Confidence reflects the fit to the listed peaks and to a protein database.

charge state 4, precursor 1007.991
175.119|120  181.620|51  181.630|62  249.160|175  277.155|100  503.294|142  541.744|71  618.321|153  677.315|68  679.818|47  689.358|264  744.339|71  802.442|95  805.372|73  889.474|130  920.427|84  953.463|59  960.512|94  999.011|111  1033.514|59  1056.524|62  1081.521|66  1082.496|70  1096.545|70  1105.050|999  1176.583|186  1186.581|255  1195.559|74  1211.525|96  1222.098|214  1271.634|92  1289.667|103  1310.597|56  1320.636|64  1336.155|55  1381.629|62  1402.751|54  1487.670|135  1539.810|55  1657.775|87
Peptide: LYPSESYLQNYEVAYPDC(cam)SPIHLISEASLADLNTR (0.99)
Mods: carbamidomethylation on C18 | Intensity explained: 82% | Cleavages seen: 23 of 34 | Precursor neutral mass: 4027.935 Da | Order not shown by the fragments: L1-Y2, P3-S6, Y7-L8, C18-I21, S25-E26, L32-T34
Matched peaks: 175.119 = y(1); 249.160 = a(2); 277.155 = b(2); 503.294 = y(4); 618.321 = y(5); 677.315 = b(6); 689.358 = y(6); 802.442 = y(7); 889.474 = y(8); 953.463 = b(8); 960.512 = y(9); 999.011 = y(18)^2; 1056.524 = y(19)^2; 1081.521 = b(9); 1096.545 = y(20)-NH3^2; 1105.050 = y(20)^2; 1176.583 = y(11); 1186.581 = y(21)^2; 1195.559 = b(10); 1222.098 = y(22)^2; 1271.634 = y(23)^2; 1289.667 = y(12); 1336.155 = y(24)^2; 1402.751 = y(13); 1487.670 = b(12); 1539.810 = y(14); 1657.775 = b(14)

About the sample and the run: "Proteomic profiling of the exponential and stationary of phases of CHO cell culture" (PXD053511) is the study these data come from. Source species: Cricetulus griseus. Conditions of this sample: strain: CHO-K1GS (non-antibody producing); material: cell pellet; medium: CD FortiCHO with 4 mM L-glutamine; treatment: cycloheximide before harvest; dose: 100 µg/ml for 5 min; time: 96 h (exponential phase). Proteolysis: trypsin. Recorded with HCD fragmentation (instrument: Orbitrap Eclipse).